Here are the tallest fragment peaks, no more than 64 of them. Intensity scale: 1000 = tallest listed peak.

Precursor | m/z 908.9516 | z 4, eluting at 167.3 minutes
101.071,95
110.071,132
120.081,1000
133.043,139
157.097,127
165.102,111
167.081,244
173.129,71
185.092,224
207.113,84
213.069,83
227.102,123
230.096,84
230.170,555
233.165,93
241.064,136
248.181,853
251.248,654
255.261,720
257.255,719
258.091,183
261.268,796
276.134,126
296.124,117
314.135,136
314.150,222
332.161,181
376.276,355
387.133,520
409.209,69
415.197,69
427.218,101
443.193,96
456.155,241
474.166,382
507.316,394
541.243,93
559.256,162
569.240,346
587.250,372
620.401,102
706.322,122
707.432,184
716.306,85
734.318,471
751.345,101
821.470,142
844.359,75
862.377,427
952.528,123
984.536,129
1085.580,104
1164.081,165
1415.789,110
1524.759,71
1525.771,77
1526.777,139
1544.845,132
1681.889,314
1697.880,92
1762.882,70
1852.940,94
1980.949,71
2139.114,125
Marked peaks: y1 +K(tmt) 376.276, y2 +M 507.316, y3 +I 620.401, y4 +S 707.432, y5 +N 821.470, y6 +Y 984.536, y7 +T 1085.580, imm Q 101.071, imm H 110.071, imm F 120.081, imm C(cam) 133.043, cleaved tag 230.170
Assignment: (tmt)-C(cam)PESLFQPSFLGMESAGIHETTYNSIMK(tmt) (confidence 90%)
PTMs: a TMT 6/10/11-plex tag on the N-terminus, carbamidomethylation on C1 and a TMT 6/10/11-plex tag on K28; Monoisotopic mass: 3631.7767 Da; Bond coverage: 7 of 27; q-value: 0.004; Neutral mass: 3631.777 Da

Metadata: Source organism: Mytilus galloprovincialis. The sample: run type: fraction series; material: gills; mixed conditions: control, solvent control (acetone) and TDCPP 10 µg/L at 7 and 28 days; extract: high pH reversed-phase peptide fraction; fraction: fraction 7. Digestion: trypsin. The measurements were made on LTQ Orbitrap Elite.